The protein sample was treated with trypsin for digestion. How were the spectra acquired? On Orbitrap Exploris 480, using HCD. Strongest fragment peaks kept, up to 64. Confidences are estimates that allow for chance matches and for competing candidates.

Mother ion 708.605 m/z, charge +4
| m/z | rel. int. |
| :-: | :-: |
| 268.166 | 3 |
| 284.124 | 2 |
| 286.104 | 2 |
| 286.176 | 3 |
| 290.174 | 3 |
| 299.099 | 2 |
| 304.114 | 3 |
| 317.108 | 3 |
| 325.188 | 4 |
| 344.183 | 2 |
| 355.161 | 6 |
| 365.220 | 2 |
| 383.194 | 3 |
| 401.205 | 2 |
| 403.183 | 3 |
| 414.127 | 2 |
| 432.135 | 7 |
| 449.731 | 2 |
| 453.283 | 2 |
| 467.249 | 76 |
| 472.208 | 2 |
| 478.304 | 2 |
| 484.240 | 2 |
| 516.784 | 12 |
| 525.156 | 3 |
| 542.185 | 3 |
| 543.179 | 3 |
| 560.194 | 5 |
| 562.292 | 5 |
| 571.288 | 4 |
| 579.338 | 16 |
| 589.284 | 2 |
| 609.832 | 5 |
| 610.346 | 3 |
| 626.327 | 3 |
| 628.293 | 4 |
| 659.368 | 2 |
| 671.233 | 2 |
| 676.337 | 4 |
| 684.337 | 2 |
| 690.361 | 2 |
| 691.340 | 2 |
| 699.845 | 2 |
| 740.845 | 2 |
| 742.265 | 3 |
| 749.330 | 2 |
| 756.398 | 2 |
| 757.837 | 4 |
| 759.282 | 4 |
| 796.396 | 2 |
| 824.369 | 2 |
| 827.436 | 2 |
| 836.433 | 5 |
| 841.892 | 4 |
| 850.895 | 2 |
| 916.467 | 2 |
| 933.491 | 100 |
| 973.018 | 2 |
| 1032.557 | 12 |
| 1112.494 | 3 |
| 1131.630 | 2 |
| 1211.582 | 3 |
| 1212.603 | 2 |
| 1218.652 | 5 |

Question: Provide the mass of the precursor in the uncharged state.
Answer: 2830.391 Da, where the mass equals 4 times (m/z − 1.00728).

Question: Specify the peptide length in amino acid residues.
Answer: Residues: 27.

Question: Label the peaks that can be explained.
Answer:
int VSV-18 268.166
int STD-18 286.104
int VSV 286.176
y5^2+ 290.174
b3-18 299.099
int STD 304.114
b3 317.108
int PQV 325.188
int PQE 355.161
int DVSV 401.205
int VSTD 403.183
b4-18 414.127
b4 432.135
int KPQV 453.283
y8^2+ 467.249
y9^2+ 516.784
b6-18 542.185
b6-17 543.179
b6 560.194
y5 579.338
y11^2+ 609.832
int PQVSTD 628.293
y12^2+ 659.368
b7-17 671.233
y6-18 690.361
y6-17 691.340
b8-17 742.265
b15-17^2+ 749.330
b15^2+ 757.837
b8 759.282
y7 836.433
b17-18^2+ 841.892
b17^2+ 850.895
y8-17 916.467
y8 933.491
y18^2+ 973.018
y9 1032.557
b11 1112.494
y10 1131.630
b12 1211.582
y11 1218.652

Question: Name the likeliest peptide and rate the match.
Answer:
* DSNDGAQAKPQVSTDVSVVPQEPHVAR (prob. 99%)